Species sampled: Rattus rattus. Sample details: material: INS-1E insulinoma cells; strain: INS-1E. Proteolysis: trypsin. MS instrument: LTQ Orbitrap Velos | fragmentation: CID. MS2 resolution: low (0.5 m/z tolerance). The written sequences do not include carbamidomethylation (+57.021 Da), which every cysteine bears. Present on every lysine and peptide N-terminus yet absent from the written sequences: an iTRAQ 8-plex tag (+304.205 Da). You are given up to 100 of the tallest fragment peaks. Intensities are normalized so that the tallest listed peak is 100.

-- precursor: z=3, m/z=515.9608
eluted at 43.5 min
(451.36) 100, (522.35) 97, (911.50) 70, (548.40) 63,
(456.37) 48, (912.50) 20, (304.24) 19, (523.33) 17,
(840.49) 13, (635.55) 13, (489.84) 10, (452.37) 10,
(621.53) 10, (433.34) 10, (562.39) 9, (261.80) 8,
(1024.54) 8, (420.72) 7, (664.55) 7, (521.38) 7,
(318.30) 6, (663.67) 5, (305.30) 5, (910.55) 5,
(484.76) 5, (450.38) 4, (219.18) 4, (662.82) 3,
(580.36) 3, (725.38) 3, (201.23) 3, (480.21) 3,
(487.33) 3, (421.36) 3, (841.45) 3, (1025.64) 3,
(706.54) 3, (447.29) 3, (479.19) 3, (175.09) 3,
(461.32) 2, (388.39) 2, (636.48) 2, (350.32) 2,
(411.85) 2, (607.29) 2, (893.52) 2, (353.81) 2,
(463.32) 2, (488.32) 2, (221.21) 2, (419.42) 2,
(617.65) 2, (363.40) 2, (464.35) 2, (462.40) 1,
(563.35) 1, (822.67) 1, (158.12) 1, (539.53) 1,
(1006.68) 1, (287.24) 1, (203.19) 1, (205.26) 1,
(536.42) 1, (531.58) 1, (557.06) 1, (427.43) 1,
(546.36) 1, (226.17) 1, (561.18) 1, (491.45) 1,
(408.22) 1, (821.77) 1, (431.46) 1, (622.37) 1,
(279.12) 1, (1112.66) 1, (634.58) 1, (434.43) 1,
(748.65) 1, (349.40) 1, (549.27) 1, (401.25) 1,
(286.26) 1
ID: QEYDALAK [confident]
Mass error: -3.5 ppm | Share of listed intensity explained: 76% | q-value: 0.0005 | Protein match: THO complex subunit 7 (Thoc7, A0A8I6ABD9) | Position in protein: 176-183 | Observed mass: 1544.861 Da | Stretches of unproven order: none
Peak assignments: 451.36 -> y1 | 522.35 -> y2 | 261.80 -> y2²⁺ | 635.55 -> y3 | 318.30 -> y3²⁺ | 706.54 -> y4 | 433.34 -> b1 | 562.39 -> b2 | 725.38 -> b3 | 840.49 -> b4 | 420.72 -> b4²⁺ | 911.50 -> b5 | 456.37 -> b5²⁺ | 1024.54 -> b6 | 548.40 -> b7²⁺ | 893.52 -> b5-H2O | 447.29 -> b5-H2O²⁺ | 434.43 -> b1 iso1 | 452.37 -> y1 iso1 | 523.33 -> y2 iso1 | 563.35 -> b2 iso1 | 636.48 -> y3 iso1 | 841.45 -> b4 iso1 | 912.50 -> b5 iso1 | 1025.64 -> b6 iso1